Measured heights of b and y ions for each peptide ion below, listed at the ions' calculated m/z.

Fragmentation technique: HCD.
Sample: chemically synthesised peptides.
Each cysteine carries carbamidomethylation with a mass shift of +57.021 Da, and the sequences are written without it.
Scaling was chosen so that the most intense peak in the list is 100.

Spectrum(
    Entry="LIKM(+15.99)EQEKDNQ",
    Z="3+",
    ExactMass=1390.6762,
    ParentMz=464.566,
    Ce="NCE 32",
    masses=np.array([583.261, 633.284, 639.803, 1037.420, 890.385, 504.241, 227.175, 761.342, 147.076]),
    heights=np.array([100, 43, 42, 36, 34, 33, 15, 14, 11]),
    assignment=["y9^2", "y5", "y10^2", "y8", "y7", "y4", "b2", "y6", "y1"]
)

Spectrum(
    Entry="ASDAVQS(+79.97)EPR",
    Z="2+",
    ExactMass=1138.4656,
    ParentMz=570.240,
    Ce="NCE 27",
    masses=np.array([345.140, 274.103, 795.340, 696.271, 272.172, 568.213, 444.209, 866.377, 981.404, 159.076, 491.206, 401.214, 398.173, 534.721, 175.119, 433.692, 572.267, 348.639]),
    heights=np.array([100, 83, 76, 69, 67, 60, 50, 42, 38, 32, 19, 15, 13, 12, 11, 10, 10, 6]),
    assignment=["b4", "b3", "y6", "y5", "y2", "y4", "b5", "y7", "y8", "b2", "y8^2", "y3", "y6^2", "y9^2", "y1", "y7^2", "b6", "y5^2"]
)

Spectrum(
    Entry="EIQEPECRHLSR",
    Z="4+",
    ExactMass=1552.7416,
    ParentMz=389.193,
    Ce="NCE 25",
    masses=np.array([352.179, 527.764, 414.716, 479.238, 175.119, 375.235, 437.879, 276.813, 592.285, 262.151, 334.701, 395.193, 512.294]),
    heights=np.array([100, 82, 24, 18, 7, 7, 7, 5, 5, 4, 4, 4, 2]),
    assignment=["y8^3", "y8^2", "y6^2", "y7^2", "y1", "y3", "y10^3", "y6^3", "y9^2", "y2", "y5^2", "y9^3", "y4"]
)

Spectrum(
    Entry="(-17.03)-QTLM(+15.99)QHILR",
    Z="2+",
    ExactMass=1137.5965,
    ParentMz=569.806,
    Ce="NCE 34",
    masses=np.array([288.203, 401.287, 666.405, 175.119, 326.171, 407.224, 738.324, 213.087, 473.206, 813.440, 463.766, 851.408, 269.677, 964.492, 333.706, 601.265]),
    heights=np.array([100, 94, 92, 89, 39, 37, 33, 28, 23, 22, 20, 19, 12, 7, 5, 5]),
    assignment=["y2", "y3", "y5", "y1", "b3", "y6^2", "b6", "b2", "b4", "y6", "y7^2", "b7", "y4^2", "b8", "y5^2", "b5"]
)

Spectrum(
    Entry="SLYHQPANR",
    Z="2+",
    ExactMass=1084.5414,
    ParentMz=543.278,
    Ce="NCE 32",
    masses=np.array([457.252, 585.310, 722.369, 361.688, 885.433, 443.220, 501.246, 201.123, 629.304, 175.119, 499.762, 360.199, 289.162, 364.187, 456.222]),
    heights=np.array([100, 55, 44, 36, 25, 21, 14, 13, 11, 9, 4, 3, 2, 2, 1]),
    assignment=["y4", "y5", "y6", "y6^2", "y7", "y7^2", "b4", "b2", "b5", "y1", "y8^2", "y3", "y2", "b3", "b8^2"]
)

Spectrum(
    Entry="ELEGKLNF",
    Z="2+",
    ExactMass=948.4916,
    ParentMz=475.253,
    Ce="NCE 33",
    masses=np.array([166.086, 578.330, 707.372, 243.134, 280.129, 521.308, 393.213, 670.377, 784.420, 820.456, 410.732]),
    heights=np.array([100, 82, 61, 23, 19, 12, 10, 4, 4, 4, 2]),
    assignment=["y1", "y5", "y6", "b2", "y2", "y4", "y3", "b6", "b7", "y7", "y7^2"]
)

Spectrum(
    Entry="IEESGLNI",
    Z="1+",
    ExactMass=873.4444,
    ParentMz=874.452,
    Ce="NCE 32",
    masses=np.array([243.134, 372.177, 516.230, 246.145, 629.314, 459.209, 743.357, 503.282, 359.229, 632.325]),
    heights=np.array([100, 77, 77, 65, 23, 15, 15, 8, 6, 6]),
    assignment=["b2", "b3", "b5", "y2", "b6", "b4", "b7", "y5", "y3", "y6"]
)

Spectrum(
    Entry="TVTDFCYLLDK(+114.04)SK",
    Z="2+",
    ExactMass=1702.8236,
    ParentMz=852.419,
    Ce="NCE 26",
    masses=np.array([752.361, 1140.572, 980.541, 591.310, 201.123, 1503.715, 704.394, 817.478, 1287.640, 1402.667, 476.283, 302.171, 417.198, 234.145, 644.324, 564.266, 701.837, 724.297, 1000.444, 147.113, 887.360, 801.895, 1113.529]),
    heights=np.array([100, 75, 57, 50, 49, 49, 45, 43, 37, 31, 20, 16, 16, 14, 12, 10, 8, 7, 7, 6, 6, 4, 4]),
    assignment=["y11^2", "y8", "y7", "y4", "b2", "y11", "y5", "y6", "y9", "y10", "y3", "b3", "b4", "y2", "y9^2", "b5", "y10^2", "b6", "b8", "y1", "b7", "y12^2", "b9"]
)

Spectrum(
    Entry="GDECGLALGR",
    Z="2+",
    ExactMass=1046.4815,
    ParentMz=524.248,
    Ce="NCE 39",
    masses=np.array([586.367, 416.262, 746.398, 173.056, 232.140, 345.224, 175.119, 529.346, 875.440, 302.098]),
    heights=np.array([100, 63, 50, 30, 30, 28, 24, 23, 9, 6]),
    assignment=["y6", "y4", "y7", "b2", "y2", "y3", "y1", "y5", "y8", "b3"]
)

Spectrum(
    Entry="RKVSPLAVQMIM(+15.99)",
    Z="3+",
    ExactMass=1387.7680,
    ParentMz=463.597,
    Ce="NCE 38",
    masses=np.array([166.053, 376.742, 752.478, 426.277, 851.546, 279.137, 979.605, 471.304, 490.306, 681.441, 341.224, 284.682, 384.272, 568.357, 1110.645, 555.826]),
    heights=np.array([100, 35, 23, 19, 15, 14, 10, 8, 8, 8, 5, 4, 3, 2, 2, 1]),
    assignment=["y1", "b7^2", "b7", "b8^2", "b8", "y2", "b9", "b4", "b9^2", "b6", "b6^2", "b5^2", "b3", "b5", "b10", "b10^2"]
)

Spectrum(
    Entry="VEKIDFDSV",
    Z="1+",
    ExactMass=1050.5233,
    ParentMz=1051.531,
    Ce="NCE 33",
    masses=np.array([470.297, 357.213, 585.324, 229.118, 823.420, 732.393, 847.420, 934.452, 205.118, 695.325, 320.145, 582.241]),
    heights=np.array([100, 66, 53, 38, 28, 24, 22, 10, 7, 3, 2, 2]),
    assignment=["b4", "b3", "b5", "b2", "y7", "b6", "b7", "b8", "y2", "y6", "y3", "y5"]
)

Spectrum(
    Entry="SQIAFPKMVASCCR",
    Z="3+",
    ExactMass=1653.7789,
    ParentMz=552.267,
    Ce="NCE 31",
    masses=np.array([216.098, 554.757, 720.351, 653.249, 663.809, 883.358, 628.291, 752.318, 582.212, 1108.506, 329.182, 506.230, 175.119, 495.180, 1011.453, 400.219, 580.810, 903.476, 291.610, 335.150]),
    heights=np.array([100, 93, 60, 42, 35, 34, 33, 28, 24, 18, 13, 11, 7, 7, 6, 4, 3, 3, 2, 2]),
    assignment=["b2", "y9^2", "y12^2", "y5", "y11^2", "y7", "y10^2", "y6", "y4", "y9", "b3", "y8^2", "y1", "y3", "y8", "b4", "b11^2", "b8", "y4^2", "y2"]
)

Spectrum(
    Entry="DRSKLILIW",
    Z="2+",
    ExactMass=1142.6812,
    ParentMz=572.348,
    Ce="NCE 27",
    masses=np.array([470.303, 826.515, 413.761, 205.097, 713.430, 318.181, 939.599, 514.834, 357.219, 600.346, 431.265, 487.262, 272.135]),
    heights=np.array([100, 71, 59, 36, 36, 33, 30, 13, 10, 10, 3, 3, 1]),
    assignment=["b8^2", "b7", "b7^2", "y1", "b6", "y2", "b8", "y8^2", "b6^2", "b5", "y3", "b4", "b2"]
)

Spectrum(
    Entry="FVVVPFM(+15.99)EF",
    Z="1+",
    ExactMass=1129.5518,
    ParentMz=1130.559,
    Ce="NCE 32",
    masses=np.array([686.285, 247.144, 346.213, 442.164, 785.354, 589.233, 445.281]),
    heights=np.array([100, 68, 53, 42, 14, 12, 3]),
    assignment=["y5", "b2", "b3", "y3", "y6", "y4", "b4"]
)